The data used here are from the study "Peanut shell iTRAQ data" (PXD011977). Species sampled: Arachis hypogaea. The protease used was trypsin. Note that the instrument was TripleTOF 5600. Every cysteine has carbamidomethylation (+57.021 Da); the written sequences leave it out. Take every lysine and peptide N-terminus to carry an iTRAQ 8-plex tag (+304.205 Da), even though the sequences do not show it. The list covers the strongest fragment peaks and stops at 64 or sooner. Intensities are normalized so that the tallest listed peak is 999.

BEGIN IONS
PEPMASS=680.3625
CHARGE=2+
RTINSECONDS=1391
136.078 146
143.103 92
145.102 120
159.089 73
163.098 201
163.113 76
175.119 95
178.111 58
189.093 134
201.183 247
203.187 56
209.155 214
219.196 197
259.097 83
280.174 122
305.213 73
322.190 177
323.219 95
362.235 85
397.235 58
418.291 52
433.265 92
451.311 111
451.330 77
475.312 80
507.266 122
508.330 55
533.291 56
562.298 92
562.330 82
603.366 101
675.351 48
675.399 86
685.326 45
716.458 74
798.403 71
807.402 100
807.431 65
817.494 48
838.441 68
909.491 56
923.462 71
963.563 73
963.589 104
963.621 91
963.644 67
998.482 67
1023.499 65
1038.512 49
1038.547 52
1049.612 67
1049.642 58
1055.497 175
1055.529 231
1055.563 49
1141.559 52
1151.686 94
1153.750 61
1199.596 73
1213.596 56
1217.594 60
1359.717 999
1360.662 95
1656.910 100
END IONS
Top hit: GAEIYAEFR
Conf.: 0.90
Not ruled out: nothing close
Modified residues: only the fixed ones; Theoretical neutral mass: 1358.7137 Da; Error: -2.4 ppm; Matched intensity: 30%; Backbone bonds with an ion: 7 of 8; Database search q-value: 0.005; Precursor neutral mass: 1358.710 Da
Fragment annotation: 136.078 -> imm Y; 175.119 -> y1; 305.213 -> whole tag; 322.190 -> y2; 362.235 -> b1; 433.265 -> b2; 675.399 -> b4; 685.326 -> y5; 798.403 -> y6; 909.491 -> b6; 998.482 -> y8; 1038.547 -> b7; 1359.717 -> p